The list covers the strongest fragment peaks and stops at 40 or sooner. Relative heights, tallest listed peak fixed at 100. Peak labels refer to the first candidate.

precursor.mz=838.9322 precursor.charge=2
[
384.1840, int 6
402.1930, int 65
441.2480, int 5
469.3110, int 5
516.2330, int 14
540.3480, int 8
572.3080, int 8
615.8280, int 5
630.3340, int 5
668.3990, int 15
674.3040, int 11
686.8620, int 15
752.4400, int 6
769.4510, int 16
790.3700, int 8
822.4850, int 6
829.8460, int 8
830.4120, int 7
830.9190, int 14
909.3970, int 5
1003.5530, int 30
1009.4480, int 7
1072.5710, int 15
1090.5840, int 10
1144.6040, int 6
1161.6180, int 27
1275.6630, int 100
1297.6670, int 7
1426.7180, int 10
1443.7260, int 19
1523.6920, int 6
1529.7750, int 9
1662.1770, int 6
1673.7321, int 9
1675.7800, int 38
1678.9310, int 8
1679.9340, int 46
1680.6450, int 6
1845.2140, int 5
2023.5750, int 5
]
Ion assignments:
  384.1840 y4-18
  402.1930 y4
  469.3110 b4
  516.2330 y5
  540.3480 b5
  572.3080 b11-18^2
  668.3990 b6
  674.3040 y7
  686.8620 b13^2
  769.4510 b7
  822.4850 b8-18
  830.4120 parent-17^2
  830.9190 parent-17^2 13C
  1003.5530 b9
  1009.4480 y10
  1072.5710 b10-18
  1090.5840 b10
  1144.6040 b11-17
  1161.6180 b11
  1275.6630 b12
  1426.7180 b14-17
  1443.7260 b14
Best match: KVIQAQTAYSANPASQ (confidence 99%)
Mods: none
Monoisotopic mass: 1675.8529 Da
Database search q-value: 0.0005
Protein: Syntenin-1 (Sdcbp, O08992)
Organism: Mus musculus
Precursor neutral mass: 1675.850 Da
Order not fixed by the main ion series: K1-Q4, A8-Y9, S15-Q16

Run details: The sample was taken from Mus musculus. The peptides were not produced by a protease digestion step. Which instrument? timsTOF Pro.